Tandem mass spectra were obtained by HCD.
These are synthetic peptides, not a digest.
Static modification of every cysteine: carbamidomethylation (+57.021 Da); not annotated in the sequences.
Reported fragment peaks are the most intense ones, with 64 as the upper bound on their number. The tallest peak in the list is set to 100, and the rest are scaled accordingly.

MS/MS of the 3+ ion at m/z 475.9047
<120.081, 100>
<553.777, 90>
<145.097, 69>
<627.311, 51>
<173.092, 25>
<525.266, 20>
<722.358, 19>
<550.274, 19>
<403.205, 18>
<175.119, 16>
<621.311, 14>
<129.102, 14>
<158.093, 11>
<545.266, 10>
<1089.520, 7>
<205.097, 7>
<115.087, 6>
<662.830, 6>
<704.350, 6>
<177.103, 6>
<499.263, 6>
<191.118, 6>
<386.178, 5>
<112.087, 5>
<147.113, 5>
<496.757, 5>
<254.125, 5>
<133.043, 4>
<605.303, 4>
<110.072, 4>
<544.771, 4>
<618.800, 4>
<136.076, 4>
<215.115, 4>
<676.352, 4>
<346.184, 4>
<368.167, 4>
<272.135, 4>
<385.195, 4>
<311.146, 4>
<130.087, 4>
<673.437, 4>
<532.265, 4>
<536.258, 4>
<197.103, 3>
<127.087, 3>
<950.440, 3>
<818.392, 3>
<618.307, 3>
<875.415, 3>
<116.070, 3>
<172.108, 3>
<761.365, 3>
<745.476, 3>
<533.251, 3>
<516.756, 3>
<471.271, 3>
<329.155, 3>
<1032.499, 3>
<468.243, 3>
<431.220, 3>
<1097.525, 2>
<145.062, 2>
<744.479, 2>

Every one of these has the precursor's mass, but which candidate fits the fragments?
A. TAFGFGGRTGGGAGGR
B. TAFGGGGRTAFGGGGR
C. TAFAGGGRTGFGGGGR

Answer B: TAFGGGGRTAFGGGGR. Matched fragment ions of the b and y series: 6 for A, 14 for B and 8 for C.

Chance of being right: 99%
Annotation: 120.081 Imm-F, 553.777 y13++, 145.097 a2, 627.311 y14++, 173.092 b2, 525.266 y12++, 722.358 y8, 550.274 y6, 403.205 y5, 175.119 y1, 621.311 y7, 158.093 y1-NH3, 545.266 y13-NH3++, 1089.520 y13-NH3, 205.097 FG internal, 662.830 y15++, 704.350 b8, 177.103 FG-CO internal, 386.178 y5-NH3, 112.087 Imm-R-NH3, 496.757 y11++, 544.771 y13-H2O++, 618.800 y14-NH3++, 215.115 y2-NH3, 676.352 a8, 346.184 y4, 272.135 y3-NH3, 618.307 y14-H2O++, 533.251 y6-NH3, 516.756 y12-NH3++, 329.155 y4-NH3, 1032.499 y12-NH3, 468.243 y10++, 431.220 y9-NH3++